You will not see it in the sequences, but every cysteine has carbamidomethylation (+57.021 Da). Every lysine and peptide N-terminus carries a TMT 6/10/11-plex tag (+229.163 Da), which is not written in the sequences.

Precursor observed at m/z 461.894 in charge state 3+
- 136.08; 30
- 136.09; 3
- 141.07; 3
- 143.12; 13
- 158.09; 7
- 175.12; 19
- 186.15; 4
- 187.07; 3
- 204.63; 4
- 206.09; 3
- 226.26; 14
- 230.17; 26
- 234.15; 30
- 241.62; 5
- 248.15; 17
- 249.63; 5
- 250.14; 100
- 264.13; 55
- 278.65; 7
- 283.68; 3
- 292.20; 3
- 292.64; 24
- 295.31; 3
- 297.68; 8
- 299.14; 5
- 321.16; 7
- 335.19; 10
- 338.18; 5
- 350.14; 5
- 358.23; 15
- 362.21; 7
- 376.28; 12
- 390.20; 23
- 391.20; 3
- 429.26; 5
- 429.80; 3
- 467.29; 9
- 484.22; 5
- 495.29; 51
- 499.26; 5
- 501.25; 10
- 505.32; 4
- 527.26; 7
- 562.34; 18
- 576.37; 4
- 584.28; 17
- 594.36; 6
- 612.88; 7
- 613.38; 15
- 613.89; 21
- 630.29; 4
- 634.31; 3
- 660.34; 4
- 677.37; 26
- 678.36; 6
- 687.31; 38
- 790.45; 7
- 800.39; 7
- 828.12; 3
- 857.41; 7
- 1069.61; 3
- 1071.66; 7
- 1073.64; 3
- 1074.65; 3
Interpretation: CHGIGEYYR
Probability correct: 0.99
Mods: only the fixed ones; Share of listed intensity explained: 39%; Measured neutral mass: 1382.660 Da; Residues whose order the peaks leave open: G5-E6
Fragment assignments: [(264.13, "b2^2+"), (687.31, "y5"), (136.08, "immonium Y"), (230.17, "whole tag"), (292.64, "b3^2+"), (390.20, "b1"), (175.12, "y1"), (584.28, "b3"), (501.25, "y3"), (527.26, "b2"), (321.16, "y2-NH3"), (362.21, "a1"), (857.41, "y7"), (800.39, "y6"), (158.09, "y1-NH3"), (350.14, "internal GEY"), (499.26, "a2"), (338.18, "y2"), (484.22, "y3-NH3")]

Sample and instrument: The sample was taken from Homo sapiens. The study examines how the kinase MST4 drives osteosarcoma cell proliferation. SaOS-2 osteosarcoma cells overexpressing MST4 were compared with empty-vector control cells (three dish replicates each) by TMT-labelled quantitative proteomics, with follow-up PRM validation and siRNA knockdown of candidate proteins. Sample conditions: strain: SaOS-2; material: osteosarcoma cells; tmt mix: MST4 overexpression and empty vector control, three replicates each. Proteins were proteolysed with trypsin. Fragmentation: HCD; instrument: Orbitrap Fusion.